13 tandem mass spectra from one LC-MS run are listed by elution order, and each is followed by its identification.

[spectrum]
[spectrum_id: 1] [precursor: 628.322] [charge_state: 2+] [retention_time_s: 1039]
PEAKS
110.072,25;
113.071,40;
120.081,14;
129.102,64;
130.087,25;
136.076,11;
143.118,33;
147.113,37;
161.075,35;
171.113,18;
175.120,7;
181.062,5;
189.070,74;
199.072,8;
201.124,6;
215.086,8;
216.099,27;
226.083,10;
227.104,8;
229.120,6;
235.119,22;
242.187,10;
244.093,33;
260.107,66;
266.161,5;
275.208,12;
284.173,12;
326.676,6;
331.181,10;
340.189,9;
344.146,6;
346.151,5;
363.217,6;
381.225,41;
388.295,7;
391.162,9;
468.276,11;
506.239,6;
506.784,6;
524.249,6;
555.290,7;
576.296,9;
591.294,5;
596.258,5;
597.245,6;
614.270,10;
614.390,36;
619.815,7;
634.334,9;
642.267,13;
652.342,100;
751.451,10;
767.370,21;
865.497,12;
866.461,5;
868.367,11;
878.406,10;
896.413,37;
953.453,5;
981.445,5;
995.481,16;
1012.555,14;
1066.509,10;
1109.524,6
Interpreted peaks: 110.07 [Imm-H], 120.08 [Imm-F], 129.10 [y1-H2O], 130.09 [y1-NH3], 147.11 [y1], 216.10 [a2], 226.08 [b2-H2O], 244.09 [b2], 275.21 [y2], 340.19 [int. PEL], 388.30 [y3], 391.16 [b3], 506.78 [y8²⁺], 614.27 [a5], 614.39 [y5], 619.82 [precursor-NH3²⁺], 642.27 [b5], 751.45 [y6], 865.50 [y7], 868.37 [b7], 953.45 [a8], 981.45 [b8], 1012.56 [y8]
Top hit: NEFNHPELKK
ID confidence: 99%
Calculated monoisotopic mass: 1254.6357 Da | Precursor neutral mass: 1254.629 Da
Probably co-isolated: GMAVEDPSSPHK, charge 2, m/z 627.79; its peaks: 189.07 [b2], 260.11 [b3], 284.17 [y2], 381.23 [y3], 555.29 [y5], 652.34 [y6], 767.37 [y7], 896.41 [y8], 995.48 [y9]

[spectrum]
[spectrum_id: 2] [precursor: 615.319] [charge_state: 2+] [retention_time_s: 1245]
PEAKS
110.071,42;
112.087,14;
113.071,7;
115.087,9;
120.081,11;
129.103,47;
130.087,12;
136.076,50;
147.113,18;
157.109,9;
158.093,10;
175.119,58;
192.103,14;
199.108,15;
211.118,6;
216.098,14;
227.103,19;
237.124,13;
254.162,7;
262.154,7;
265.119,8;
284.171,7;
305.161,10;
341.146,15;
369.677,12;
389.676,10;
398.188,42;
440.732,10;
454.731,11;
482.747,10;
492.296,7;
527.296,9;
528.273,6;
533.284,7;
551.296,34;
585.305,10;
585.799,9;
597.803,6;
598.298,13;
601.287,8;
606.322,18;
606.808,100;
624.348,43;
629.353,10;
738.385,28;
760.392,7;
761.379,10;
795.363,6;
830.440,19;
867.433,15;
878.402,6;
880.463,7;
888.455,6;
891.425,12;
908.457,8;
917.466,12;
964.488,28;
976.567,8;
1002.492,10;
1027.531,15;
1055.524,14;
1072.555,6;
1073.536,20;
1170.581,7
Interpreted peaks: 110.07 [Imm-H], 112.09 [Imm-R-NH3], 120.08 [Imm-F], 157.11 [y1-H2O], 158.09 [y1-NH3], 175.12 [y1], 211.12 [b2-NH3], 305.16 [y2-NH3], 369.68 [b6²⁺], 389.68 [b7-NH3²⁺], 398.19 [b7²⁺], 454.73 [b8²⁺], 492.30 [y4], 601.29 [b5], 606.32 [precursor-H2O²⁺], 606.81 [precursor-NH3²⁺], 629.35 [y5], 760.39 [y6], 795.36 [b7], 880.46 [a8], 888.46 [y7], 891.43 [b8-NH3], 908.46 [b8], 1002.49 [y8], 1027.53 [a9], 1055.52 [b9], 1073.54 [y9]
Top hit: RANQMHGLFR
ID confidence: 99%
Calculated monoisotopic mass: 1228.6247 Da | Precursor neutral mass: 1228.623 Da

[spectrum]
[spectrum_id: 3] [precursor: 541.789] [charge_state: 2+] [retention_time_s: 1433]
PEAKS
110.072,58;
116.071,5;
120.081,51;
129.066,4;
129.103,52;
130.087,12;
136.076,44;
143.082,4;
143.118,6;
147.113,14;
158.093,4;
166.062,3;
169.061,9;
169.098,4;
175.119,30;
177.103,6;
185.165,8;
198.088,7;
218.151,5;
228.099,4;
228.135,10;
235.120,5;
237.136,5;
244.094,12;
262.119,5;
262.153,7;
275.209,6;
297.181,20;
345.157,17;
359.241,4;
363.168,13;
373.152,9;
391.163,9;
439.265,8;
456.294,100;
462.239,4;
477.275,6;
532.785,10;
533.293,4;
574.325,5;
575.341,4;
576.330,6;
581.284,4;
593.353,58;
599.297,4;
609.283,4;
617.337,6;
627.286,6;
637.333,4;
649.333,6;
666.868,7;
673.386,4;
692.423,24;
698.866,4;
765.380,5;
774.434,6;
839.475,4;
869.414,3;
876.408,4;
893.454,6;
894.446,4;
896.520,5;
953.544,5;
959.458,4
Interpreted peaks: 110.07 [Imm-H], 120.08 [Imm-F], 158.09 [y1-NH3], 169.06 [b2-H2O], 169.10 [int. PA], 175.12 [y1], 235.12 [int. HP], 237.14 [int. VH], 244.09 [b3], 262.12 [int. GGF], 297.18 [y5²⁺], 359.24 [y3], 363.17 [a4], 373.15 [b4-H2O], 391.16 [b4], 439.27 [y4-NH3], 456.29 [y4], 477.28 [y9²⁺], 532.79 [precursor-H2O²⁺], 576.33 [y5-NH3], 593.35 [y5], 599.30 [a6], 609.28 [b6-H2O], 627.29 [b6], 692.42 [y6], 896.52 [y8], 953.54 [y9]
Top hit: EGGFVHPALR
ID confidence: 99%
Calculated monoisotopic mass: 1081.5669 Da | Precursor neutral mass: 1081.563 Da

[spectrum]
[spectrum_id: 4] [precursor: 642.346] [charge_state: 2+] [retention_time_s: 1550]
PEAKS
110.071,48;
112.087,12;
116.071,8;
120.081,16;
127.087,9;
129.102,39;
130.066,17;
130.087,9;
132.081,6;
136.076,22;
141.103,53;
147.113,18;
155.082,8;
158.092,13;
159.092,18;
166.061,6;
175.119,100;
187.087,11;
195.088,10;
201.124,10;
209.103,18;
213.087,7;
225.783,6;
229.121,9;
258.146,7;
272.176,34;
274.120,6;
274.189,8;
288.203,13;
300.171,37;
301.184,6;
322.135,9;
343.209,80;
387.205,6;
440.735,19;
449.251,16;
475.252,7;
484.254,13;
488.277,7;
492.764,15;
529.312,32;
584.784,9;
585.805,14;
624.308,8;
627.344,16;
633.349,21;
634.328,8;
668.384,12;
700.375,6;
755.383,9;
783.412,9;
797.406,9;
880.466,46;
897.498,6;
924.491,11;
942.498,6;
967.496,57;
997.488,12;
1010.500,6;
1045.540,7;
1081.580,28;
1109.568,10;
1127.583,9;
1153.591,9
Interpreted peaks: 112.09 [Imm-R-NH3], 158.09 [y1-NH3], 159.09 [Imm-W], 175.12 [y1], 213.09 [int. PD], 258.15 [int. ASV], 272.18 [a2], 274.12 [int. WS], 274.19 [y2], 300.17 [b2], 343.21 [y6²⁺], 387.21 [b3], 440.74 [y8-NH3²⁺], 449.25 [y8²⁺], 484.25 [b4], 492.76 [y9²⁺], 529.31 [y5], 585.81 [y10²⁺], 624.31 [int. PDRPAS], 633.35 [precursor-H2O²⁺], 668.38 [y6-NH3], 755.38 [b6], 783.41 [y7-NH3], 880.47 [y8-NH3], 897.50 [y8], 967.50 [y9-NH3], 1010.50 [b9], 1081.58 [a10], 1109.57 [b10], 1153.59 [y10-NH3]
Top hit: LWSPDRPASVR
ID confidence: 99%
Calculated monoisotopic mass: 1282.6782 Da | Precursor neutral mass: 1282.677 Da

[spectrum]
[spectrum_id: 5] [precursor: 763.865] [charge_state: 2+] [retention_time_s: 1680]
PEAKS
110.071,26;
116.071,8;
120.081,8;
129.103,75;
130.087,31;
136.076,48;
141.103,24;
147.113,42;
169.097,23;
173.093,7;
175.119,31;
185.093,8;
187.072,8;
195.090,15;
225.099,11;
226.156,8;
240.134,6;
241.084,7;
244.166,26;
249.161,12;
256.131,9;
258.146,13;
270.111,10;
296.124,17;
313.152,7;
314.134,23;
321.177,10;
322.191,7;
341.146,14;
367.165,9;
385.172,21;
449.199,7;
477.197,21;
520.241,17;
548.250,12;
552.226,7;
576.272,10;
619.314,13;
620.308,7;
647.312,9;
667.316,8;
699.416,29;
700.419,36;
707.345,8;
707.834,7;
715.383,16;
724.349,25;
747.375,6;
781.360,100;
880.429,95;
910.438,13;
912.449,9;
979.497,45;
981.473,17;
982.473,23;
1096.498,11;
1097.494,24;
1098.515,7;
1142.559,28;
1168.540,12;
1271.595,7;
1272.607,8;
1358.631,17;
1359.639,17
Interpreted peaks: 136.08 [Imm-Y], 141.10 [a2], 169.10 [b2], 175.12 [y1], 185.09 [int. PS], 256.13 [b3], 296.12 [int. PSE-H2O], 314.13 [int. PSE], 367.17 [b4-H2O], 385.17 [b4], 477.20 [int. PSEY], 667.32 [y7], 781.36 [y9], 880.43 [y10], 979.50 [y11], 1142.56 [y12], 1271.60 [y13], 1272.61 [y13+i], 1358.63 [y14], 1359.64 [y14+i]
Top hit: APSEYVVGGGGTGGYR
ID confidence: 99%
Calculated monoisotopic mass: 1525.7161 Da | Precursor neutral mass: 1525.715 Da

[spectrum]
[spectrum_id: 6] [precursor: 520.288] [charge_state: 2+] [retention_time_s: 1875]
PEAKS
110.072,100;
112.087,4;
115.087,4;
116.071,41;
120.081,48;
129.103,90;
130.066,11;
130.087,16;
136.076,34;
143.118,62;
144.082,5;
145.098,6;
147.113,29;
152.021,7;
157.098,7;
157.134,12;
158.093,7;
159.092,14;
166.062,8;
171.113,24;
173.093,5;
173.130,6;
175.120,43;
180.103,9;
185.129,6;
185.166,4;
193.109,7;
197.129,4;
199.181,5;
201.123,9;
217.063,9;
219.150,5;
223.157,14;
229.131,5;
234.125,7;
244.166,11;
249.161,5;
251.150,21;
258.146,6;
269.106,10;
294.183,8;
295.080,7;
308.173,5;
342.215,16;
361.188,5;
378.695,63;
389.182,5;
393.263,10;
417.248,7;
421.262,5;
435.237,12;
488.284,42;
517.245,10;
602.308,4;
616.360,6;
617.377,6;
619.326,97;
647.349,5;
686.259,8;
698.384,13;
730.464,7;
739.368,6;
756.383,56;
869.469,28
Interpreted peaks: 110.07 [Imm-H], 112.09 [Imm-R-NH3], 143.12 [a2], 157.13 [int. AL-CO], 158.09 [y1-NH3], 171.11 [b2], 175.12 [y1], 185.13 [int. AL], 223.16 [int. LH-CO], 251.15 [int. LH], 269.11 [int. HM], 378.70 [y6²⁺], 417.25 [y3], 435.24 [y7²⁺], 488.28 [y4], 619.33 [y5], 756.38 [y6], 869.47 [y7]
Top hit: GILHMALER
ID confidence: 99%
Calculated monoisotopic mass: 1038.5644 Da | Precursor neutral mass: 1038.561 Da

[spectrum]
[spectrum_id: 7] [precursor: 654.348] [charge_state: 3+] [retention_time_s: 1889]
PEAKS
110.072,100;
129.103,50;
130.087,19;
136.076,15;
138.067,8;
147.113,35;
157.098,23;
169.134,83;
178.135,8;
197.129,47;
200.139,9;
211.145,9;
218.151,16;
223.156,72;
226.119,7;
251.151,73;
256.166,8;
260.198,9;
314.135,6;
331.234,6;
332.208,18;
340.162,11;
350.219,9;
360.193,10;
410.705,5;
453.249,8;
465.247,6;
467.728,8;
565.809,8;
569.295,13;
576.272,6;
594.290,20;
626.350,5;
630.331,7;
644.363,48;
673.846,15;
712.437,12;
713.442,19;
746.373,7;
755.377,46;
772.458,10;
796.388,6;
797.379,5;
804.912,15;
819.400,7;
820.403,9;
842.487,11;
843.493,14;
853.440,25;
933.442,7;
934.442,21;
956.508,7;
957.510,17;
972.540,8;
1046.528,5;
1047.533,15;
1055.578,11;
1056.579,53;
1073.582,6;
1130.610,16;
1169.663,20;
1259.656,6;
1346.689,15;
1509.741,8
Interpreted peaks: 129.10 [a2], 130.09 [y1-NH3], 136.08 [Imm-Y], 147.11 [y1], 157.10 [b2], 200.14 [y2-H2O], 218.15 [y2], 256.17 [b3], 314.14 [int. PSE], 331.23 [y3], 360.19 [int. PVY], 565.81 [y11²⁺], 569.30 [y16³⁺], 576.27 [int. PVYSE], 626.35 [y6-H2O], 630.33 [y12²⁺], 644.36 [y6], 673.85 [y13²⁺], 746.37 [y14-H2O²⁺], 755.38 [y14²⁺], 772.46 [y7], 804.91 [y15²⁺], 843.49 [y8], 853.44 [y16²⁺], 972.54 [y9], 1055.58 [y10-H2O], 1073.58 [y10], 1130.61 [y11], 1259.66 [y12], 1346.69 [y13], 1509.74 [y14]
Top hit: VGVPVYSEGTEAKPSEIAK
ID confidence: 99%
Calculated monoisotopic mass: 1960.0153 Da | Precursor neutral mass: 1960.022 Da
Probably co-isolated: HLVDEPQNLIK, charge 2, m/z 653.36; its peaks: 251.15 [b2], 260.20 [y2], 350.22 [b3], 465.25 [b4], 594.29 [b5], 712.44 [y6], 819.40 [b7], 933.44 [b8], 956.51 [y8], 1046.53 [b9]

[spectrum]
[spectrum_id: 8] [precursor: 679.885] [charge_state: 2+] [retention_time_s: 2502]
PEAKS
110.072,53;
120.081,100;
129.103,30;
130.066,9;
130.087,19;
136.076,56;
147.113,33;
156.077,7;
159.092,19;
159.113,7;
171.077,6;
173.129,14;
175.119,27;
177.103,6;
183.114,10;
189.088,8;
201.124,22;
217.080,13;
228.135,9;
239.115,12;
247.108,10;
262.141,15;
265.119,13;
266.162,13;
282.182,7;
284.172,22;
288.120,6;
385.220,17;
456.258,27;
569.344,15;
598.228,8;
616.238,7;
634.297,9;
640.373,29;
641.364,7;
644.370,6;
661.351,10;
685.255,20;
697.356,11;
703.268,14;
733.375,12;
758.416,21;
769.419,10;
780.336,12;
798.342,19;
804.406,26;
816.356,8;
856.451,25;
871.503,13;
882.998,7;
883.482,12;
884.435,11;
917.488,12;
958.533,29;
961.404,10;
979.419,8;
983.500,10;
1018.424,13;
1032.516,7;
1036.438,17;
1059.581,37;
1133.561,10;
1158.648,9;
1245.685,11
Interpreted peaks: 173.13 [a2], 175.12 [y1], 183.11 [b2-H2O], 201.12 [b2], 282.18 [b3-H2O], 644.37 [y5], 758.42 [y6], 871.50 [y7], 958.53 [y8], 1059.58 [y9], 1158.65 [y10], 1245.69 [y11]
Top hit: ISVTSLNQEIVR
ID confidence: 99%
Calculated monoisotopic mass: 1357.7565 Da | Precursor neutral mass: 1357.755 Da
Probably co-isolated: LNTDIAVMNVDR, charge 2, m/z 680.85; its peaks: 228.14 [b2], 634.30 [y5], 804.41 [y7], 917.49 [y8], 1032.52 [y9], 1133.56 [y10]

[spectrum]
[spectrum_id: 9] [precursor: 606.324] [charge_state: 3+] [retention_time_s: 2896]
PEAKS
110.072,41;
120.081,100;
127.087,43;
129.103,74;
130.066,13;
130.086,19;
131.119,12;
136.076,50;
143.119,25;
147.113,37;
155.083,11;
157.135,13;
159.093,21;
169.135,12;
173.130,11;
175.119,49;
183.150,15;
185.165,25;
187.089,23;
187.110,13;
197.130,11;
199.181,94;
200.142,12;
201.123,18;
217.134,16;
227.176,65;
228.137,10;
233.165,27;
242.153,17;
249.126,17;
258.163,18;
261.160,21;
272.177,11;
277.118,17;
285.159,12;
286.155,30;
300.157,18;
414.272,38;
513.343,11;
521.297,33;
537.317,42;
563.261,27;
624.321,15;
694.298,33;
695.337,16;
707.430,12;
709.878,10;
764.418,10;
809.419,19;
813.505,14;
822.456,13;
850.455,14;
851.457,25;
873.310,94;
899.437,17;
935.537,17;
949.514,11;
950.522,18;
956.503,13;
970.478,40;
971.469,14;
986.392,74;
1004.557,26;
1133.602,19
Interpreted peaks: 120.08 [Imm-F], 129.10 [y1-H2O], 130.09 [y1-NH3], 147.11 [y1], 159.09 [Imm-W], 258.16 [a2], 286.16 [b2], 709.88 [y13²⁺], 850.46 [y15-H2O²⁺], 1004.56 [y9], 1133.60 [y10]
Top hit: VWIADVESGEARPLFK
ID confidence: 90%
Calculated monoisotopic mass: 1815.9519 Da | Precursor neutral mass: 1815.950 Da

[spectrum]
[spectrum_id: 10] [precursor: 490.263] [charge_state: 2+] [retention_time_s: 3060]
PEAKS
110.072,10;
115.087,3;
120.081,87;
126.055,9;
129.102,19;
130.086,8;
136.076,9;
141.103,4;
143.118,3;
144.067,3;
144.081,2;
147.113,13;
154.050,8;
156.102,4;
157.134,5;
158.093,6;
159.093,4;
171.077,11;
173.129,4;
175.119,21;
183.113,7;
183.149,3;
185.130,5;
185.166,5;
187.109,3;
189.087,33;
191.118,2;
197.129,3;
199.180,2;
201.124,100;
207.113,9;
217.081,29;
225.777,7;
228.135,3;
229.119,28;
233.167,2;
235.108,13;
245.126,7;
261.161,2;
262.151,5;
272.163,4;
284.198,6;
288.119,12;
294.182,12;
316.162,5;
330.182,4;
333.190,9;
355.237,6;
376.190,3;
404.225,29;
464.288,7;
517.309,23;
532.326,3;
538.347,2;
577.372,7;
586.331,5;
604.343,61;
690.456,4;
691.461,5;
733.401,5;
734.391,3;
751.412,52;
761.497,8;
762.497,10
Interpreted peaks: 120.08 [Imm-F], 157.13 [int. LA-CO], 158.09 [y1-NH3], 175.12 [y1], 185.13 [int. LA], 201.12 [a2], 207.11 [int. FS-CO], 229.12 [b2], 233.17 [int. LF-CO], 235.11 [int. FS], 245.13 [y2-NH3], 261.16 [int. LF], 262.15 [y2], 272.16 [int. SLA], 316.16 [y3-NH3], 333.19 [y3], 376.19 [b3], 404.23 [y4], 517.31 [y5], 586.33 [y6-H2O], 604.34 [y6], 733.40 [y7-H2O], 734.39 [y7-NH3], 751.41 [y7]
Top hit: DLFSLAASR
ID confidence: 99%
Calculated monoisotopic mass: 978.5134 Da | Precursor neutral mass: 978.511 Da

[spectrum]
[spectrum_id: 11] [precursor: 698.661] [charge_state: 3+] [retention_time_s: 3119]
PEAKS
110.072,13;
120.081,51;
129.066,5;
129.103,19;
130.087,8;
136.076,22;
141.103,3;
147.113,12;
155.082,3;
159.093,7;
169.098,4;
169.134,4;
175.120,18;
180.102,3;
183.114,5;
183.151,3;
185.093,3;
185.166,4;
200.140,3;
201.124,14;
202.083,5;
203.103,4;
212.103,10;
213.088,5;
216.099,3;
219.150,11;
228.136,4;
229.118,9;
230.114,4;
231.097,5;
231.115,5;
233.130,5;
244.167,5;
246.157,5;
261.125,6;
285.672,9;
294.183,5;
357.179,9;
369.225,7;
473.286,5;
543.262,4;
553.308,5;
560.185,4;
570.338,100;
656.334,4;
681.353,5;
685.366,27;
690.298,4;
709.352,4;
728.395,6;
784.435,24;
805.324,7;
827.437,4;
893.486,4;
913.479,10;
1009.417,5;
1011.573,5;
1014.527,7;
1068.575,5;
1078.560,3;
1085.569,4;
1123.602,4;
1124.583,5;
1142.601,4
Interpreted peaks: 120.08 [Imm-F], 129.07 [int. GA], 159.09 [Imm-W], 175.12 [y1], 185.09 [int. DP-CO], 200.14 [int. NI-CO], 201.12 [a2], 203.10 [int. TE-CO], 212.10 [int. PN], 213.09 [int. DP], 228.14 [int. NI], 229.12 [b2], 230.11 [int. GAT], 231.10 [int. TE], 246.16 [y2], 285.67 [y5²⁺], 357.18 [b3], 473.29 [y4], 543.26 [b4], 553.31 [y5-NH3], 570.34 [y5], 685.37 [y6], 690.30 [b5], 784.44 [y7], 805.32 [b6], 913.48 [y8], 1009.42 [b8], 1014.53 [y9], 1085.57 [y10], 1124.58 [y11-H2O]
Top hit: VEQWM[+15.9949]DFGATEVDPNIAR
ID confidence: 99%
Calculated monoisotopic mass: 2092.9524 Da | Precursor neutral mass: 2092.961 Da

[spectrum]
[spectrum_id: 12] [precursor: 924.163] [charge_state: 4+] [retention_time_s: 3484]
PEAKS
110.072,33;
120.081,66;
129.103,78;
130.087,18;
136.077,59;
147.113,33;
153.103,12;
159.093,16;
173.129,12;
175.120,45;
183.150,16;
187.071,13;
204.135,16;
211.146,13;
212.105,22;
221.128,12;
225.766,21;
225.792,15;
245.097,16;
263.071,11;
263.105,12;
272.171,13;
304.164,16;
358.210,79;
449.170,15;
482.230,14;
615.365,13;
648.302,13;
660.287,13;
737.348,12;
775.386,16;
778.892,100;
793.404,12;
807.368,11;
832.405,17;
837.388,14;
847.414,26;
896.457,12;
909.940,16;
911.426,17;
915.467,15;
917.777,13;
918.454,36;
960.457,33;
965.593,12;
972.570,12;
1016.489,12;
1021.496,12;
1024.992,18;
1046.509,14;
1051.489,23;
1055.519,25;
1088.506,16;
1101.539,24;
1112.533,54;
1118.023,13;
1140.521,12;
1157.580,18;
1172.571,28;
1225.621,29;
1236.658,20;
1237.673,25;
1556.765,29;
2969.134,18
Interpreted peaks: 110.07 [Imm-H], 120.08 [Imm-F], 175.12 [y1], 212.11 [b3-H2O], 304.16 [y2], 648.30 [b7], 778.89 [y14²⁺], 847.41 [y7], 909.94 [y16²⁺], 918.45 [y8], 960.46 [y17²⁺], 1024.99 [y18²⁺], 1055.52 [y9], 1112.53 [y10], 1118.02 [y20²⁺], 1225.62 [y11], 1556.77 [y14]
Top hit: ATGATM[+15.9949]VTTFADM[+15.9949]EGEETFDPSFLGHASEVVEER
ID confidence: 90%
Calculated monoisotopic mass: 3692.6134 Da | Precursor neutral mass: 3692.623 Da

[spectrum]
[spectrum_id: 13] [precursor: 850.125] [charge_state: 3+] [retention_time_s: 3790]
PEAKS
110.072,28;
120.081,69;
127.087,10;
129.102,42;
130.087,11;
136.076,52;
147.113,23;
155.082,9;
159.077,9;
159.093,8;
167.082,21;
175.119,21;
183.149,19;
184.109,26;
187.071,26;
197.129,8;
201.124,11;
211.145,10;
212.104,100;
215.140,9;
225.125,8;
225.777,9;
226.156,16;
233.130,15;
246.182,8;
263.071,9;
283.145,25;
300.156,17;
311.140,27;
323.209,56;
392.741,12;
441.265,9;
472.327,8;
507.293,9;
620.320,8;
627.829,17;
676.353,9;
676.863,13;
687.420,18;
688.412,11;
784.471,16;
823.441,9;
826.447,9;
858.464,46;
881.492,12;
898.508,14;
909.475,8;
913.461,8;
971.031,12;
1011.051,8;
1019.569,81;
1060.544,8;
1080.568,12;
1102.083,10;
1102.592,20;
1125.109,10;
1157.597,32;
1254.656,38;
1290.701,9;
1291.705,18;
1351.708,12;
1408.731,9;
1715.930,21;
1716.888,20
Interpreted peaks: 120.08 [Imm-F], 129.10 [y1-H2O], 130.09 [y1-NH3], 147.11 [y1], 159.08 [a2], 187.07 [b2], 197.13 [y3²⁺], 246.18 [y2], 300.16 [b3], 323.21 [int. PPK], 507.29 [y4], 627.83 [y11²⁺], 676.35 [y12²⁺], 826.45 [y7], 858.46 [y16²⁺], 971.03 [y18²⁺], 1011.05 [y19-NH3²⁺], 1019.57 [y19²⁺], 1060.54 [y9], 1125.11 [y21²⁺], 1157.60 [y10], 1254.66 [y11], 1351.71 [y12], 1408.73 [y13], 1715.93 [y16]
Top hit: DAIPNPPKPPLGPPPSFTAFNFVK
ID confidence: 99%
Calculated monoisotopic mass: 2547.3526 Da | Precursor neutral mass: 2547.353 Da

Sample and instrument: Organism(s): Triticum aestivum. Sample conditions: material: protoplasts; genotype: transient expression of TaSGT1-GFP; treatment: bait TaSGT1-GFP; time: 16 h after transfection; extract: immunoprecipitation eluate. Digested with trypsin. The peptide ions were fragmented by HCD.